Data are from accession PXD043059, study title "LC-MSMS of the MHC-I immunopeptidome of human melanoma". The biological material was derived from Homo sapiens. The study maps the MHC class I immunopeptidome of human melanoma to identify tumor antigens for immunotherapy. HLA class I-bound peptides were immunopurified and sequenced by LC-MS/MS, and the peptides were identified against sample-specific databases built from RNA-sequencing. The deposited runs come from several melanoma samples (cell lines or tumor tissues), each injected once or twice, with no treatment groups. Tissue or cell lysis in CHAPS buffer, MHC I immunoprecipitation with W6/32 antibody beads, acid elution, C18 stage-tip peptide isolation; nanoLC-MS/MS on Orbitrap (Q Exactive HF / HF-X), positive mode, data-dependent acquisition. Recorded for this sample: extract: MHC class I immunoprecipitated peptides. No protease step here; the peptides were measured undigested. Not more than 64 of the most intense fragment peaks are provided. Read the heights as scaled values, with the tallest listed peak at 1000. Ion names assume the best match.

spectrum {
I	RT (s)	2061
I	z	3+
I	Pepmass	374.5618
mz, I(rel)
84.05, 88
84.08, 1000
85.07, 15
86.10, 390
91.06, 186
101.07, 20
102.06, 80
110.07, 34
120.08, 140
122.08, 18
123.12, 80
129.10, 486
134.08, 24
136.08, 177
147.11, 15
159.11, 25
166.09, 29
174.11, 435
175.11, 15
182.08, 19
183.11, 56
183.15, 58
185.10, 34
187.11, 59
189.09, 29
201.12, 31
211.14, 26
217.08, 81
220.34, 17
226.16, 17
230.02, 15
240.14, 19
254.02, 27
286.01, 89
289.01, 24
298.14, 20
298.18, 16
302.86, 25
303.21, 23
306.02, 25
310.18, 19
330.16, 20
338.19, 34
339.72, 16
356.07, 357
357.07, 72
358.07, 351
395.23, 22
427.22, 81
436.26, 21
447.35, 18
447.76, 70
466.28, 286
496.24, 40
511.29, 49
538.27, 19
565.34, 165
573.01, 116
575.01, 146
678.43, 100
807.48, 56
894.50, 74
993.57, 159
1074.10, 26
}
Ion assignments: 84.08 imm. K-NH3 | 86.10 imm. L/I | 466.28 y3 | 136.08 imm. Y | 565.34 y4 | 993.57 y8 | 678.43 y5 | 84.05 imm. E-H2O | 427.22 b4-NH3 | 102.06 imm. E | 894.50 y7 | 447.76 y7(2+) | 807.48 y6 | 338.19 y2 | 211.14 b2-NH3 | 395.23 y6-H2O(2+) | 182.08 y1 | 339.72 y5(2+) | 298.18 b3-NH3
Peptide candidates:
1. KVSELVKRY (99%)
Elemental formula: C51H88N14O14
Precursor error: +2.8 ppm
Matched intensity: 45%
Backbone bonds with an ion: 8 of 8
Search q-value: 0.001
Species: Homo sapiens
Residues whose order the peaks leave open: none